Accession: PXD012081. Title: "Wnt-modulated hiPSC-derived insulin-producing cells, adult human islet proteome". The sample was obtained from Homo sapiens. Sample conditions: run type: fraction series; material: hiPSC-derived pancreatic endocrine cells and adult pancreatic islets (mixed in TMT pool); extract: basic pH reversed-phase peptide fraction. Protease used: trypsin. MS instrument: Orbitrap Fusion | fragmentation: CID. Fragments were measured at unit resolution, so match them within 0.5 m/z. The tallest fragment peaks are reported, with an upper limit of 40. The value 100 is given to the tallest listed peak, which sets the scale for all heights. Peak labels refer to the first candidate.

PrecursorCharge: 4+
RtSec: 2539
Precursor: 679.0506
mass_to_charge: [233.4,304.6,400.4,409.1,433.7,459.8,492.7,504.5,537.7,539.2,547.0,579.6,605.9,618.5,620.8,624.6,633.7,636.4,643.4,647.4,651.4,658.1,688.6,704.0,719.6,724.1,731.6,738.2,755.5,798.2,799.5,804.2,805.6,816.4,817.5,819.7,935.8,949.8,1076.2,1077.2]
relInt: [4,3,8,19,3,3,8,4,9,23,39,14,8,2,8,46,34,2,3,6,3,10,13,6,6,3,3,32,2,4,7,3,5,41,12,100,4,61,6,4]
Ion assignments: 819.7 [b(10)^2]; 949.8 [b(12)^2]; 816.4 [y(7)]; 547.0 [b(10)^3]; 633.7 [b(12)^3]; 738.2 [b(9)^2 or y(12)^2]; 539.2 [y(9)^2]; 409.1 [y(7)^2]; 688.6 [b(8)^2]; 817.5 [y(7) isotope]; 492.7 [y(12)^3 or b(9)^3]; 618.5 [b(3)]
Ranking:
#1 (tmt)-IC(cam)DC(cam)YHC(cam)HVYPYPNTAEER (confidence 99%)
PTMs: a TMT 6/10/11-plex tag on the N-terminus, carbamidomethylation on C2, carbamidomethylation on C4 and carbamidomethylation on C7
Chemical formula: C114[13C]4H170N31[15N]O36S3
Mass error: +0.4 ppm
Share of listed intensity explained: 67%
Bond coverage: 4 of 18
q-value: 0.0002
Protein match: V-type proton ATPase 116 kDa subunit a 2 (ATP6V0A2, Q9Y487)
Residues: 241-259
Order not fixed by the main ion series: I1-D3, C4-H8, V9-Y10, P11-Y12, P13-R19